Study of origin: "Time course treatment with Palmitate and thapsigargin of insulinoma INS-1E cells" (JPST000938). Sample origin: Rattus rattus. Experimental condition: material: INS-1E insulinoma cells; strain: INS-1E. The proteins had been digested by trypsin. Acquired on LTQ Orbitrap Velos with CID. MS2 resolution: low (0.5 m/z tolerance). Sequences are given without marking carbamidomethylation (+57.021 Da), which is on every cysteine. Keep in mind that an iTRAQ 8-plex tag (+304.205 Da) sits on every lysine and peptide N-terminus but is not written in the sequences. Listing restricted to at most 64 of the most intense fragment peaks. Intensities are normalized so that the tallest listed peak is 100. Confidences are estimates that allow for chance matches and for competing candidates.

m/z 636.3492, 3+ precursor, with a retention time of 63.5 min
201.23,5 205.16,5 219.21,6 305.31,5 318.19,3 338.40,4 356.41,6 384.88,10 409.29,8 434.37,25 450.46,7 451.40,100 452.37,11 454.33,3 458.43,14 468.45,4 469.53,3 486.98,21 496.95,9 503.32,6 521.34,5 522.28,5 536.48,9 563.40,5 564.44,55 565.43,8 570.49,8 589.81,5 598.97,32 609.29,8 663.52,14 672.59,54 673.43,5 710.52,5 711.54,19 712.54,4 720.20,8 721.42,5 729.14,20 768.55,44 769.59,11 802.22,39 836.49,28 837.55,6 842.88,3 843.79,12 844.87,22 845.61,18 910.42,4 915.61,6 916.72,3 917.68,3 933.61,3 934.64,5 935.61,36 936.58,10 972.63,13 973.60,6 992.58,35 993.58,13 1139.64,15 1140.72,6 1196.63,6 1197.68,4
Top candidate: ESISDVGFGM[Oxidation]LK
Match probability: 99%
Modified residues: oxidation on M10 | Elemental formula: C70[13C]14H139N19[15N]2O26S | Matched intensity: 77% | Protein: Alkyldihydroxyacetonephosphate synthase, peroxisomal (Agps, Q9EQR2)
Ion assignments: 451.40 (y1), 564.44 (y2), 711.54 (y3), 356.41 (y3^2+), 768.55 (y4), 384.88 (y4^2+), 915.61 (y5), 458.43 (y5^2+), 972.63 (y6), 486.98 (y6^2+), 536.48 (y7^2+), 434.37 (b1), 521.34 (b2), 836.49 (b5), 935.61 (b6), 468.45 (b6^2+), 992.58 (b7), 496.95 (b7^2+), 1139.64 (b8), 570.49 (b8^2+), 1196.63 (b9), 598.97 (b9^2+), 672.59 (b10^2+), 729.14 (b11^2+), 503.32 (b2-H2O), 663.52 (b10-H2O^2+), 452.37 (y1 13C), 565.43 (y2 13C), 712.54 (y3 13C), 769.59 (y4 13C), 837.55 (b5 13C), 916.72 (y5 13C), 936.58 (b6 13C), 973.60 (y6 13C), 993.58 (b7 13C), 1140.72 (b8 13C), 1197.68 (b9 13C)